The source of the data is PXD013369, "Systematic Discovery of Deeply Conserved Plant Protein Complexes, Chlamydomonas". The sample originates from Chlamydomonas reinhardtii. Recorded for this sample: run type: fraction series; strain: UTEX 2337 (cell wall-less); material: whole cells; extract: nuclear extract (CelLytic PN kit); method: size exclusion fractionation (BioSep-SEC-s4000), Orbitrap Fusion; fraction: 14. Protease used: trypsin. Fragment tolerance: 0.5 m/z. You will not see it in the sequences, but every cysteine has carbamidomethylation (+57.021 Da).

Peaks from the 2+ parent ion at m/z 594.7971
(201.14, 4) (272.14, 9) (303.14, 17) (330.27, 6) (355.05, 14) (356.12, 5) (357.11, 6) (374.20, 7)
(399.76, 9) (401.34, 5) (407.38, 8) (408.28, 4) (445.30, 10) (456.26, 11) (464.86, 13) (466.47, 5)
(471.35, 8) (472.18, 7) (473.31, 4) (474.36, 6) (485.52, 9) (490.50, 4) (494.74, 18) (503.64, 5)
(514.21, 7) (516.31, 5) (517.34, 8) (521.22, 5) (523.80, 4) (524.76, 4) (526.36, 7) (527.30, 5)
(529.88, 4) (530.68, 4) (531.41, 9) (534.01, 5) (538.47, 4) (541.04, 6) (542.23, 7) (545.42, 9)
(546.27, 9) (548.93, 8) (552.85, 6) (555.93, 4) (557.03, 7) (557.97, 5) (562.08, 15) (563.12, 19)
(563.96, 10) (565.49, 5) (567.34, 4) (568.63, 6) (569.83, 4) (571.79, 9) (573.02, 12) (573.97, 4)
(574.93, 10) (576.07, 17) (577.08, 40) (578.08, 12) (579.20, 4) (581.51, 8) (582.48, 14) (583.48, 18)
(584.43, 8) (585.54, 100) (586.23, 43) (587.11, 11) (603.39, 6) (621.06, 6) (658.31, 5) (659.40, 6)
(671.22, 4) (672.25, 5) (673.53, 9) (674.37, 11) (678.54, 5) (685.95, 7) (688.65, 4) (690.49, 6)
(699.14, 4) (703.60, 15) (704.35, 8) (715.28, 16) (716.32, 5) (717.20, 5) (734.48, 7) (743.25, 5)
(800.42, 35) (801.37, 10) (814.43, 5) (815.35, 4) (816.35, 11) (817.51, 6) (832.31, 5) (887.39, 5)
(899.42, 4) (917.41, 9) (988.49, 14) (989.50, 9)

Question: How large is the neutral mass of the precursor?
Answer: It comes to 1187.580 Da, via (m/z − 1.00728) × 2.

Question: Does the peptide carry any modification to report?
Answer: No.

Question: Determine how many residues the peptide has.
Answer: A total of 12 residues.

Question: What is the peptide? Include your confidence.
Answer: TVTATGADAEPR, probability 99%

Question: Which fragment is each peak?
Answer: [(272.14, "y2"), (658.31, "y6"), (715.28, "y7"), (816.35, "y8"), (887.39, "y9"), (988.49, "y10"), (494.74, "y10²⁺"), (201.14, "b2"), (474.36, "b5"), (531.41, "b6"), (717.20, "b8"), (917.41, "b10"), (355.05, "b4-H2O"), (456.26, "b5-H2O"), (899.42, "b10-H2O"), (585.54, "p-H2O²⁺"), (716.32, "y7 iso1"), (817.51, "y8 iso1"), (989.50, "y10 iso1")]